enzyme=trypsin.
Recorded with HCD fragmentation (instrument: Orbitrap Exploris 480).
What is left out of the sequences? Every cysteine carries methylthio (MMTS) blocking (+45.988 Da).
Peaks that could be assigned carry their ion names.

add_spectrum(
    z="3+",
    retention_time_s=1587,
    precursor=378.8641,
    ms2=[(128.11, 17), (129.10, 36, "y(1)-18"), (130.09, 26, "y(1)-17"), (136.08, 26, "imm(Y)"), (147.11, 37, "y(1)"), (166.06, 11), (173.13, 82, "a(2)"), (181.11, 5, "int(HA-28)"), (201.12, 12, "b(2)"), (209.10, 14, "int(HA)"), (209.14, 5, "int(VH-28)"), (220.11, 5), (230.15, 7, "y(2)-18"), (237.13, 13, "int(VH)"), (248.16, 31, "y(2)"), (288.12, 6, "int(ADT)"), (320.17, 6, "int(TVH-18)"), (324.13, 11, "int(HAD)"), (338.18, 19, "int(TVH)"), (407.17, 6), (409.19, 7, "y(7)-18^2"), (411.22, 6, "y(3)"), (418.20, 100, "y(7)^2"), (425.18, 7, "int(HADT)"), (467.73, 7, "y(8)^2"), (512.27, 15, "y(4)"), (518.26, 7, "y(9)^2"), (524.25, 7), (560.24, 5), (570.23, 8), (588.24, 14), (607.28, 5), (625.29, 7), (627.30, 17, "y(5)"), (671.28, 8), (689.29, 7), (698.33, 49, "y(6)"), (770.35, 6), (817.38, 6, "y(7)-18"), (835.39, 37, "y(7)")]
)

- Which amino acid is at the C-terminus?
  That is lysine (K).

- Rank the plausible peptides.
  VTVHADTYTK
Confidence: high
Also possible: none found

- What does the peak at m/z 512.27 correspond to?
  The signal at m/z 512.27 is annotated y(4): the last 4 residues (TYTK), charge 1+.

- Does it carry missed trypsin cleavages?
  No missed sites.

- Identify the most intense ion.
  The peak at m/z 418.20 comes from y(7)^2, that is, the last 7 residues (HADTYTK), charge 2+.